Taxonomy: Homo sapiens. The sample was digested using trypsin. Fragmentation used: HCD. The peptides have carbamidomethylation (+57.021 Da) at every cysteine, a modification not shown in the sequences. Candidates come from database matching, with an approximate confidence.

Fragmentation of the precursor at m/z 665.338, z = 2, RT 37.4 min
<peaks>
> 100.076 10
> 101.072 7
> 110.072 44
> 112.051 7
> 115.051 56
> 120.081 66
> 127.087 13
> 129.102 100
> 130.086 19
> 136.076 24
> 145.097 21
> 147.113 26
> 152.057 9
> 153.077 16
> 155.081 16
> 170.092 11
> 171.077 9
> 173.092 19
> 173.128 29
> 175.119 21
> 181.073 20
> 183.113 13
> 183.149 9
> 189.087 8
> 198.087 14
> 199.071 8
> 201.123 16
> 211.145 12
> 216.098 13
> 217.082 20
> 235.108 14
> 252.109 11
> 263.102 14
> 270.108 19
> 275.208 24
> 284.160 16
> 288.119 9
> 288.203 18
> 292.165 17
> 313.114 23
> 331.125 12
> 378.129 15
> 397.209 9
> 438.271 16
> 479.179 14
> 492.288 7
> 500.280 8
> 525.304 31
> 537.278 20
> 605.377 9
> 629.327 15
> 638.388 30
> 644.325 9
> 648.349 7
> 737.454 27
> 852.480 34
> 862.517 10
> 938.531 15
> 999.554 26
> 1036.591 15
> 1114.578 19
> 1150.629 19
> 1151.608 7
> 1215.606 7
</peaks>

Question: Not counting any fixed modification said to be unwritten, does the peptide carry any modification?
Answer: Yes, it has carbamylation on the N-terminus.

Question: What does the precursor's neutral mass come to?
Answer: Taking the proton mass 1.00728 off the m/z and then multiplying by 2 gives 1328.661 Da.

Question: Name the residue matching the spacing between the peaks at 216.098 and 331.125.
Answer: Between the peaks lies a gap of 115.027, matching aspartate (D), for which the residue mass is 115.027.

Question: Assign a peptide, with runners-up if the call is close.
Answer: (carb)-ATDFDVLSYKK
Match confidence: 99%

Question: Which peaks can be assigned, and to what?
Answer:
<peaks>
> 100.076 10 [none]
> 101.072 7 [none]
> 110.072 44 [none]
> 112.051 7 [none]
> 115.051 56 [b(1)]
> 120.081 66 [immonium F]
> 127.087 13 [none]
> 129.102 100 [y(1)-H2O]
> 130.086 19 [y(1)-NH3]
> 136.076 24 [immonium Y]
> 145.097 21 [none]
> 147.113 26 [y(1)]
> 152.057 9 [none]
> 153.077 16 [none]
> 155.081 16 [none]
> 170.092 11 [none]
> 171.077 9 [none]
> 173.092 19 [none]
> 173.128 29 [none]
> 175.119 21 [none]
> 181.073 20 [none]
> 183.113 13 [none]
> 183.149 9 [none]
> 189.087 8 [none]
> 198.087 14 [b(2)-H2O]
> 199.071 8 [none]
> 201.123 16 [none]
> 211.145 12 [none]
> 216.098 13 [b(2)]
> 217.082 20 [none]
> 235.108 14 [none]
> 252.109 11 [none]
> 263.102 14 [none]
> 270.108 19 [none]
> 275.208 24 [y(2)]
> 284.160 16 [none]
> 288.119 9 [none]
> 288.203 18 [none]
> 292.165 17 [none]
> 313.114 23 [b(3)-H2O]
> 331.125 12 [b(3)]
> 378.129 15 [internal-DFD]
> 397.209 9 [none]
> 438.271 16 [y(3)]
> 479.179 14 [internal-TDFD]
> 492.288 7 [none]
> 500.280 8 [y(8)^2+]
> 525.304 31 [y(4)]
> 537.278 20 [none]
> 605.377 9 [none]
> 629.327 15 [none]
> 638.388 30 [y(5)]
> 644.325 9 [none]
> 648.349 7 [none]
> 737.454 27 [y(6)]
> 852.480 34 [y(7)]
> 862.517 10 [none]
> 938.531 15 [none]
> 999.554 26 [y(8)]
> 1036.591 15 [none]
> 1114.578 19 [y(9)]
> 1150.629 19 [none]
> 1151.608 7 [none]
> 1215.606 7 [none]
</peaks>

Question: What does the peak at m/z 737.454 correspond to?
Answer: You are looking at y(6) at m/z 737.454, which corresponds to the last 6 residues (VLSYKK), charge 1+.